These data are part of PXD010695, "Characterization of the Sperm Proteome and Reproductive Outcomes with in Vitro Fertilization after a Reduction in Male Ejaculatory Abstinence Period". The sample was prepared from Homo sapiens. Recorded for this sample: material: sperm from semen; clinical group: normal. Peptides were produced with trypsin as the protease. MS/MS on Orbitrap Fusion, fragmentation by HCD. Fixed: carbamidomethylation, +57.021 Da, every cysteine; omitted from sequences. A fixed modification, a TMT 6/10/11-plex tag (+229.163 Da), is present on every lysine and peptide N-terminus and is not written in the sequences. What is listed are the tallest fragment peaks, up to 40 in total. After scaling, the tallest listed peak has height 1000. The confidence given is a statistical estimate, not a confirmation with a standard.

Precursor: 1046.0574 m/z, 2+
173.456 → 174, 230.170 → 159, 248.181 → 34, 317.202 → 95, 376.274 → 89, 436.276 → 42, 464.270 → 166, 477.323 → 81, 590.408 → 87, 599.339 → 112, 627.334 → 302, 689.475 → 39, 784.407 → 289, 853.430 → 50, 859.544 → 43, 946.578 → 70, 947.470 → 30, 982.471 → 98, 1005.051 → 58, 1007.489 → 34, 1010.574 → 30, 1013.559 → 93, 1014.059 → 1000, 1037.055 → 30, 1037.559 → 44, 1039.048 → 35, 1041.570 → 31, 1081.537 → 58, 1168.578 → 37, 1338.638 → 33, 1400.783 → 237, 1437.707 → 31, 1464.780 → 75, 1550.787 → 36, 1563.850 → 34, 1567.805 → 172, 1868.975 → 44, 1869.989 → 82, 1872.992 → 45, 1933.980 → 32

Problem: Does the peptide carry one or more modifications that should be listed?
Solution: Yes. Present: oxidation on M10.

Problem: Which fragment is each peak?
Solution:
y1 +K 376.274
y2 +T 477.323
y3 +L 590.408
y4 +V 689.475
y7 +SSM[Oxidation] 1010.574
y11 1464.780
b1 +S 317.202
b2 +F 464.270
b3 +Y 627.334
b5 +PE 853.430
b6 +E 982.471
b7 +V 1081.537
b8 +S 1168.578
y6-CH4SO 859.544
y7-CH4SO 946.578
y11-CH4SO 1400.783
y12-CH4SO 1563.850
b10-CH4SO 1338.638
b11-CH4SO 1437.707
b12-CH4SO 1550.787
a2 436.276
a3 599.339
p-CH4SO++ 1014.059
p-H2O++ 1037.055
cleaved tag 230.170
p-H2O++ iso1 1037.559

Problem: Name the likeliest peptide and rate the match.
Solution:
  SFYPEEVSSM[Oxidation]VLTK, near certain, 99%

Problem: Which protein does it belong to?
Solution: Heat shock cognate 71 kDa protein (HSPA8, P11142), residues 113 to 126.

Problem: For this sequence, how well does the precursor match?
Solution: Theory gives m/z 1046.0578; the error is then -0.4 ppm.